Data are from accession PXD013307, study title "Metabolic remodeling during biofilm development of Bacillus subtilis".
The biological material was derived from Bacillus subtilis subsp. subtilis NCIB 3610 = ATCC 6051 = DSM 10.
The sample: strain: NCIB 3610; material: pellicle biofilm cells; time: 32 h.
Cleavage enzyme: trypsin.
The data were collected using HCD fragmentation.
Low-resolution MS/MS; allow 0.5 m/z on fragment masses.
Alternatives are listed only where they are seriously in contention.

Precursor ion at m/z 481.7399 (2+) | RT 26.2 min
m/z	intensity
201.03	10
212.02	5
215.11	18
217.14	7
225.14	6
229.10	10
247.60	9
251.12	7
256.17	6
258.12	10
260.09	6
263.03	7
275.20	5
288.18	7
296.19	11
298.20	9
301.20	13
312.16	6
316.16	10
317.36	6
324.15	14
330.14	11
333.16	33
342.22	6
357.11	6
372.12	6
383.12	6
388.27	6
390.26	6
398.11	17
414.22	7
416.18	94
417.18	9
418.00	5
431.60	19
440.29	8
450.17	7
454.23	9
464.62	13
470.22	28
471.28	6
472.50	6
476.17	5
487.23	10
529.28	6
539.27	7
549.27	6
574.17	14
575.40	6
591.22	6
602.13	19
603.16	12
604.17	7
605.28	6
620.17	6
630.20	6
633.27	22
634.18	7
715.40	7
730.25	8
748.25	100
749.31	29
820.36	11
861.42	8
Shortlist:
1. TIDYHWK: 98%
Modifications: none; Molecular formula: C46H63N11O12; Precursor mass error: -0.5 ppm; Share of listed intensity explained: 36%; Backbone bonds with an ion: 5 of 6; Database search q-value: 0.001; Neutral mass: 961.465 Da
Explained peaks:
748.25  y5
333.16  y2
749.31  y5 M+1
470.22  y3
633.27  y4
215.11  b2
330.14  b3
316.16  y2-NH3
861.42  y6
634.18  y4 M+1
312.16  b3-H2O
471.28  y3 M+1
630.20  b5